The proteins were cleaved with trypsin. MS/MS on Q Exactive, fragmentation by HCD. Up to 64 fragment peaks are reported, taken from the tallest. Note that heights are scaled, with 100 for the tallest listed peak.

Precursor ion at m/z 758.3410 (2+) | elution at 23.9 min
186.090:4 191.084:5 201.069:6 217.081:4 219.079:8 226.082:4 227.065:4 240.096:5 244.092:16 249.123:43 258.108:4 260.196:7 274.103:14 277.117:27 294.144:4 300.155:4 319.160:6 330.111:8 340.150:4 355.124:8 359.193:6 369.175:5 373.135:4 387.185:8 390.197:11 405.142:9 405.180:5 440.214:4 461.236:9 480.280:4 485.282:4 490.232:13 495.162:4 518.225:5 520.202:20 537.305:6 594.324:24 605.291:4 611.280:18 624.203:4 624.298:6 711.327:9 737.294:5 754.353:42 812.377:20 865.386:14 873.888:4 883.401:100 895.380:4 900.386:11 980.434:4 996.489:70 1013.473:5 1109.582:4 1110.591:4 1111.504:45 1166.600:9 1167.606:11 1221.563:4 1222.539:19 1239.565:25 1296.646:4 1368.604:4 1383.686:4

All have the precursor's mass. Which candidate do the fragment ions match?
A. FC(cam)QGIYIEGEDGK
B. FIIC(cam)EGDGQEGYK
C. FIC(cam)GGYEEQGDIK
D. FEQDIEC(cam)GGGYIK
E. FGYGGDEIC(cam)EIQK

D - FEQDIEC(cam)GGGYIK. Matches (b and y ions) = 2 for A, 2 for B, 2 for C, 12 for D and 1 for E.

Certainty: confident
Fragment annotation:
260.196  y(2)
480.280  y(4)
537.305  y(5)
594.324  y(6)
754.353  y(7)
883.401  y(8)
1111.504  y(10)
1239.565  y(11)
1368.604  y(12)
277.117  b(2)
405.180  b(3)
520.202  b(4)
865.386  y(8)-H2O
490.232  y(9)-NH3++
1221.563  y(11)-H2O
1222.539  y(11)-NH3
611.280  y(11)-H2O++
249.123  a(2)
240.096  int. EQ-H2O
244.092  int. QD
258.108  int. EQ
355.124  int. EQD-H2O
373.135  int. EQD